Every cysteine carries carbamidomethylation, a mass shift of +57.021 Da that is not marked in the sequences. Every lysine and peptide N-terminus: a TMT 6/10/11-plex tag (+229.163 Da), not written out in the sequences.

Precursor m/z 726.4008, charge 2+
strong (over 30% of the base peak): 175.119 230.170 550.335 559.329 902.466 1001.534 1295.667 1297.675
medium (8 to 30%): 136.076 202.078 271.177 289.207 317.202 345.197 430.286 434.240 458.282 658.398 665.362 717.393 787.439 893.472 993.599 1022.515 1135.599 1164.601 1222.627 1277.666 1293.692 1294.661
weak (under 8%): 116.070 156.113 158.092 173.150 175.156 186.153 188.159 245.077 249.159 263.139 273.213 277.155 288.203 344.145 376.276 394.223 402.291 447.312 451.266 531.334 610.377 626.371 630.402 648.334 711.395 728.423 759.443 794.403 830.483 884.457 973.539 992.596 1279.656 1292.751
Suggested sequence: SIEVEDVYIR
Posterior probability: 70%
Not ruled out: SIEVEDVYLR (30%)
These differ only by I and L, which have the same mass.
Peak identities (first sequence):
  175.12 y1+
  288.20 y2+
  451.27 y3+
  550.34 y4+
  665.36 y5+
  794.40 y6+
  893.47 y7+
  1022.52 y8+
  1135.60 y9+
  317.20 b1+
  430.29 b2+
  559.33 b3+
  658.40 b4+
  787.44 b5+
  902.47 b6+
  1001.53 b7+
  1164.60 b8+
  158.09 y1-NH3+
  271.18 y2-NH3+
  434.24 y3-NH3+
  648.33 y5-NH3+
  884.46 b6-H2O+
  289.21 a1+
  402.29 a2+
  531.33 a3+
  630.40 a4+
  759.44 a5+
  973.54 a7+
  717.39 precursor-H2O++
  245.08 ED internal
  249.16 YI-CO internal
  263.14 VY internal
  277.16 YI internal
  344.15 VED internal
  136.08 Y immonium
  230.17 tag ion

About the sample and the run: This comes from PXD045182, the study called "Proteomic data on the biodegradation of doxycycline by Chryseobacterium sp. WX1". Sample from Chryseobacterium sp. P567. Conditions of this sample: strain: WX1; material: cells; time: 24 h; medium: doxycycline degradation medium. Protease for the digest: trypsin. Data were collected with HCD fragmentation on Orbitrap Exploris 480.